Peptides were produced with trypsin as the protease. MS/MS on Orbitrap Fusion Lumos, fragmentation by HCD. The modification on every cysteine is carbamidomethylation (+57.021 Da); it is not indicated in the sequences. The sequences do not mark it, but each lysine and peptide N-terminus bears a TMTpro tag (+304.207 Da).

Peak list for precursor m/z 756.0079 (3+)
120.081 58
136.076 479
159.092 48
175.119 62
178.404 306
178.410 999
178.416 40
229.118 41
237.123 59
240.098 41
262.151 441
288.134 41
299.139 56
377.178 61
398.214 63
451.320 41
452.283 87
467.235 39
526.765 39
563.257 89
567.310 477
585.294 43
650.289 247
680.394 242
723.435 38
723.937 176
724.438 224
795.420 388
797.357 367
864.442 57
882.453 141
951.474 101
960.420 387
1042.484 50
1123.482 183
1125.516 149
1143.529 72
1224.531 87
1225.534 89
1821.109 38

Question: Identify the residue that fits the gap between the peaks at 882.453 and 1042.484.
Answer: The gap comes to 160.031. The residue that fits is cysteine (C) with carbamidomethylation, residue mass 160.031.

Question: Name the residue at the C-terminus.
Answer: Arginine (R).

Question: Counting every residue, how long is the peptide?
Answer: It has 15 residues.

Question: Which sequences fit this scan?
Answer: {"FDIDSCTYYFSWDSR": 0.99}

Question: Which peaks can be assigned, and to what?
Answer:
175.119	y1+
262.151	y2+
377.178	y3+
563.257	y4+
650.289	y5+
797.357	y6+
960.420	y7+
1123.482	y8+
1224.531	y9+
452.283	b1+
567.310	b2+
680.394	b3+
795.420	b4+
882.453	b5+
1042.484	b6+
1143.529	b7+
864.442	b5-H2O+
1125.516	b7-H2O+
229.118	DI internal
120.081	imm. F
136.076	imm. Y
159.092	imm. W
1225.534	y9+ M+1

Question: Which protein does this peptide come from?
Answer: Cation-independent mannose-6-phosphate receptor (IGF2R, P11717), residues 2108 to 2122.

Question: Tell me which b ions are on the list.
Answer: b1, b2, b3, b4, b5, b6 and b7.

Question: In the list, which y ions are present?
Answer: y1, y2, y3, y4, y5, y6, y7, y8 and y9.